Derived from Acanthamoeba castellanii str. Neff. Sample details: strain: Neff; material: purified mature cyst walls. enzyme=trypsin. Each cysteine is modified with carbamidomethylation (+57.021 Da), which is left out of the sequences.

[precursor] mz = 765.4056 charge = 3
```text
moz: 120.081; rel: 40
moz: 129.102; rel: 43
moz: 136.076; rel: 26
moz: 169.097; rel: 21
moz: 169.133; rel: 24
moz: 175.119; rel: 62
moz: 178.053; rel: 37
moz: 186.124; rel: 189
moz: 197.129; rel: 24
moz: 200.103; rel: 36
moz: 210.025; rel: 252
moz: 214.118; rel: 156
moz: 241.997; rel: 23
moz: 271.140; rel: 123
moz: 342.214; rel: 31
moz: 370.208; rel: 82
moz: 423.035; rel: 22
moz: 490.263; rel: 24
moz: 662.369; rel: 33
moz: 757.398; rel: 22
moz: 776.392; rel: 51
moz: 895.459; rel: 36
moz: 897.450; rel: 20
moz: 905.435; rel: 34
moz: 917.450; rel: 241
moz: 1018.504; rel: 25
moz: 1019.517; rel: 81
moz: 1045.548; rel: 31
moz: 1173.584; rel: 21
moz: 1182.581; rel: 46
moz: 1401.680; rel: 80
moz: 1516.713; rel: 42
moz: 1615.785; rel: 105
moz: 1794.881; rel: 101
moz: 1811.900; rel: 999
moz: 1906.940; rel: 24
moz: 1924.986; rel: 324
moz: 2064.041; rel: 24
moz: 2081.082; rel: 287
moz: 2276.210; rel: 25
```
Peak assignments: [(175.119, "y1"), (490.263, "y4"), (917.450, "y8"), (1045.548, "y9"), (1401.680, "y12"), (1516.713, "y13"), (1615.785, "y14"), (1811.900, "y16"), (1924.986, "y17"), (2081.082, "y19"), (214.118, "b2"), (271.140, "b3"), (370.208, "b4"), (1794.881, "y16-NH3"), (897.450, "y16-H2O++"), (2064.041, "y19-NH3"), (186.124, "a2"), (342.214, "a4"), (169.133, "internal-PV-CO"), (197.129, "internal-PV")]
Sequences that fit:
1. NVGVLPVVDNNQKPCGIVTDR | confident
Calculated mass: 2293.1849 Da
Precursor error: +4.4 ppm
Intensity explained: 77%
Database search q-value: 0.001
From protein: CBS domain containing protein (ACA1_246090, L8GMN2)
Precursor neutral mass: 2293.195 Da
Residues whose order the peaks leave open: N1-V2, P6-V7, N10-Q12, P14-I17, V18-D20